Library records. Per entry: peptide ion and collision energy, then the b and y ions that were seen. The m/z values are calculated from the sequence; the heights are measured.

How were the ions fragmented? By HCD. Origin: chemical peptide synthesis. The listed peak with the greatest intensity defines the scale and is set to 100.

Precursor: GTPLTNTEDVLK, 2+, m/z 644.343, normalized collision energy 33
```
{147.1128, 16%} = y1
{159.0764, 8%} = b2
{256.1292, 3%} = b3
{260.1969, 11%} = y2
{359.2653, 9%} = y3
{369.2133, 3%} = b4
{470.2609, 2%} = b5
{474.2922, 6%} = y4
{516.7822, 1%} = y9++
{565.3086, 100%} = y10++
{603.3348, 6%} = y5
{704.3825, 15%} = y6
{818.4254, 23%} = y7
{919.4731, 89%} = y8
{1032.5571, 24%} = y9
{1129.6100, 18%} = y10
```

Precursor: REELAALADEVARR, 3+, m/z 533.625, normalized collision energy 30
```
{175.1190, 25%} = y1
{251.1664, 21%} = y4++
{286.1510, 3%} = b2
{300.1610, 5%} = b5++
{315.6877, 100%} = y5++
{373.2012, 8%} = y6++
{392.2216, 6%} = b7++
{402.2572, 5%} = y3
{408.7198, 3%} = y7++
{415.1936, 8%} = b3
{427.7402, 7%} = b8++
{465.2618, 4%} = y8++
{528.2776, 91%} = b4
{592.8409, 20%} = y11++
{599.3148, 14%} = b5
{657.3622, 12%} = y12++
{670.3519, 42%} = b6
{712.8782, 36%} = b13++
{721.8835, 35%} = y13++
{745.3951, 6%} = y6
{783.4359, 14%} = b7
{969.5000, 35%} = b9
{1098.5426, 6%} = b10
```

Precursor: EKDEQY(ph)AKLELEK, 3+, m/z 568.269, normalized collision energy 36
```
{147.1128, 100%} = y1
{258.1448, 50%} = b2
{276.1554, 37%} = y2
{373.1718, 9%} = b3
{380.2342, 3%} = y6++
{389.2395, 41%} = y3
{415.7527, 8%} = y7++
{518.2820, 33%} = y4
{537.2676, 22%} = y8++
{601.2969, 9%} = y9++
{630.2729, 3%} = b5
{631.3661, 59%} = y5
{665.8182, 3%} = y10++
{714.3264, 11%} = b11++
{723.3316, 50%} = y11++
{759.4611, 32%} = y6
{787.3791, 3%} = y12++
{830.4982, 27%} = y7
{873.3026, 4%} = b6
{944.3397, 13%} = b7
{1073.5278, 16%} = y8
```

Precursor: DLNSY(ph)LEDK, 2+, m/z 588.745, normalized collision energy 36
```
{147.1128, 29%} = y1
{229.1183, 52%} = b2
{262.1397, 82%} = y2
{343.1612, 10%} = b3
{391.1823, 44%} = y3
{417.6677, 2%} = y6++
{504.2664, 71%} = y4
{747.2961, 48%} = y5
{834.3281, 100%} = y6
{948.3710, 98%} = y7
```

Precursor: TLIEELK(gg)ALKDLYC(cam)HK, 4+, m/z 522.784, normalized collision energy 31
```
{147.1128, 8%} = y1
{215.1390, 99%} = b2
{284.1717, 5%} = y2
{328.2231, 5%} = b3
{360.6785, 7%} = y5++
{418.1920, 2%} = y6++
{444.2024, 9%} = y3
{457.2657, 3%} = b4
{463.9151, 4%} = y10+++
{482.2395, 11%} = y7++
{501.6098, 5%} = y11+++
{538.7815, 7%} = y8++
{544.6240, 4%} = y12+++
{574.3000, 23%} = y9++
{586.3083, 3%} = b5
{587.6382, 23%} = y13+++
{607.2657, 13%} = y4
{625.3329, 96%} = y14+++
{663.0275, 5%} = y15+++
{684.8903, 1%} = b11++
{695.3690, 30%} = y10++
{699.3923, 1%} = b6
{720.3497, 8%} = y5
{751.9110, 29%} = y11++
{816.4323, 95%} = y12++
{835.3767, 17%} = y6
{880.9536, 100%} = y13++
{937.4957, 3%} = y14++
{963.4717, 5%} = y7
{1076.5558, 2%} = y8
{1147.5929, 2%} = y9
```

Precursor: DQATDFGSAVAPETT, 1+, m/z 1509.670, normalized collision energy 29
```
{244.0928, 20%} = b2
{315.1299, 18%} = b3
{416.1776, 18%} = b4
{447.2086, 100%} = y4
{518.2457, 56%} = y5
{531.2045, 28%} = b5
{678.2729, 41%} = b6
{735.2944, 18%} = b7
{822.3264, 38%} = b8
{832.4047, 6%} = y9
{893.3635, 69%} = b9
{992.4319, 67%} = b10
{1063.4691, 58%} = b11
```